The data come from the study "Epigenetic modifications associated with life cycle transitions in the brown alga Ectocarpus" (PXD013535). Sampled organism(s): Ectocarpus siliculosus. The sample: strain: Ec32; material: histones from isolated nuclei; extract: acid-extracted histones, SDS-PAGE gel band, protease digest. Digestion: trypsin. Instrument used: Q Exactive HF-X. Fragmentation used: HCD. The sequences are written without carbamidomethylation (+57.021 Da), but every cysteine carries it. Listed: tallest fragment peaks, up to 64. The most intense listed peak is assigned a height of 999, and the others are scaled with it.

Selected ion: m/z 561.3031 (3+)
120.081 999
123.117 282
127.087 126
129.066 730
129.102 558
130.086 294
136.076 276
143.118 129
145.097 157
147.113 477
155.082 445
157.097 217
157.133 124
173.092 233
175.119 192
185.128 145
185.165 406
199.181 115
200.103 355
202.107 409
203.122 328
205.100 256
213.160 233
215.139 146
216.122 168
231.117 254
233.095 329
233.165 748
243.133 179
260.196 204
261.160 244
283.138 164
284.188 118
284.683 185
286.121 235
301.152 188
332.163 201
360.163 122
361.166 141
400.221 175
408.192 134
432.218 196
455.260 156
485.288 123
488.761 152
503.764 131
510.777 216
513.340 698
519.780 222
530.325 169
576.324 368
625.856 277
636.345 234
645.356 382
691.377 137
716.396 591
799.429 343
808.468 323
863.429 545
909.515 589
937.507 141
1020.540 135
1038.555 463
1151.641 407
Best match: GAATMVLETGTHPGVLK
Match confidence: very strong
Mods: none
Calculated monoisotopic mass: 1680.8869 Da
Mass error: +0.3 ppm
Explained intensity: 39%
Bond coverage: 11 of 16
Organism: Ectocarpus siliculosus
Stretches of unproven order: G1-A2, G10-H12, P13-V15
Peak annotations: b2 129.066; y5 513.340; y9 909.515; y1-18 129.102; y1 147.113; y10 1038.555; y11 1151.641; y11^2 576.324; b3 200.103; y8 808.468; y1-17 130.086; y12^2 625.856; y10^2 519.780; y10-18^2 510.777; y2 260.196; internal TMV 332.163; b4 301.152; b4-18 283.138; y9^2 455.260; y13^2 691.377; y10-18 1020.540